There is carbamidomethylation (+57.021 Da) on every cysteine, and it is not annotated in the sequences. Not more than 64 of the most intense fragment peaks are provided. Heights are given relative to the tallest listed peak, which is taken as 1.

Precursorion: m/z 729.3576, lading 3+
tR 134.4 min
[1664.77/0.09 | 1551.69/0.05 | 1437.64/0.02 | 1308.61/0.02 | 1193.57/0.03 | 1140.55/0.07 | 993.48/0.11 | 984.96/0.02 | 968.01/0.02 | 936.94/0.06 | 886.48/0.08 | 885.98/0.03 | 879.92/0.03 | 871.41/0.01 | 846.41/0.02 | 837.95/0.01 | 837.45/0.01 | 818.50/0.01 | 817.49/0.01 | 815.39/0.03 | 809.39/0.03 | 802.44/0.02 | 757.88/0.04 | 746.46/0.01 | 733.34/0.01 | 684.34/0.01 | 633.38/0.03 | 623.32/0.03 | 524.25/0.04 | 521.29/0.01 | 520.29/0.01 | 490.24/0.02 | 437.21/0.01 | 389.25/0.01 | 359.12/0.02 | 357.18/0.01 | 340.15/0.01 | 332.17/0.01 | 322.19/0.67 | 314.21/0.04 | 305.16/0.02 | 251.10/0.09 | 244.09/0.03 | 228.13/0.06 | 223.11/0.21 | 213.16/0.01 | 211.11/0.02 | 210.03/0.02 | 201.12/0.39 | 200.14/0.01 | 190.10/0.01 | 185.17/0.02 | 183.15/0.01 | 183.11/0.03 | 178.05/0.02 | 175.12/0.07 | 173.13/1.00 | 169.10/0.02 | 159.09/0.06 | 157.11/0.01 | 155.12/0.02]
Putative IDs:
- TVLNEDFARPSFWVSDFR (prob. 99%)
PTMs: none | Molecular formula: C101H144N26O29 | Calculated monoisotopic mass: 2185.0593 Da | Precursor mass error: -3.8 ppm | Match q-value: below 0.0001 | Neutral mass: 2185.051 Da
Ion assignments:
- y1 +R, 175.12
- y2 +F, 322.19
- y3 +D, 437.21
- y4 +S, 524.25
- y5 +V, 623.32
- y6 +W, 809.39
- y9 +PSF, 1140.55
- y11²⁺ +AR, 684.34
- y12²⁺ +F, 757.88
- y13²⁺ +D, 815.39
- y14²⁺ +E, 879.92
- y15²⁺ +N, 936.94
- y16²⁺ +L, 993.48
- b2 +TV, 201.12
- b3 +L, 314.21
- y1-H2O, 157.11
- y2-NH3, 305.16
- y14-NH3²⁺, 871.41
- y16-NH3²⁺, 984.96
- b2-H2O, 183.11
- a2, 173.13
- int. VL-CO, 185.17
- int. LN-CO, 200.14
- int. VL, 213.16
- int. LN, 228.13
- int. NE, 244.09
- int. LNE, 357.18
- int. NED, 359.12
- int. DFAR, 490.24
- W immonium, 159.09

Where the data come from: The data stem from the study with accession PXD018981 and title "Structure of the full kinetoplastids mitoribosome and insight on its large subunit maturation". Species listed for the study: Leishmania tarentolae and Trypanosoma cruzi cruzi. Proteolysis was carried out with trypsin. For these measurements the instrument was Q Exactive.